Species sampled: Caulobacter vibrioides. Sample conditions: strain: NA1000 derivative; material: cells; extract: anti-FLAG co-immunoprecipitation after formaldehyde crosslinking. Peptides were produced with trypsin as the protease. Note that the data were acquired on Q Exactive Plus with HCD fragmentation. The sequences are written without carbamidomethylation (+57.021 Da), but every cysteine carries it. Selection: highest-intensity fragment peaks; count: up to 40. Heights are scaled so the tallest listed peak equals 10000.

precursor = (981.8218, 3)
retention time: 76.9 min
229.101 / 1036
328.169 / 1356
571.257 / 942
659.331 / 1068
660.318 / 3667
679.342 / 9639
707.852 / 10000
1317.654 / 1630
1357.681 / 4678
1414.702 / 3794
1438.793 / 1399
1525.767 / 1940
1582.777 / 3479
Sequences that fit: unidentified
Neutral mass: 2942.444 Da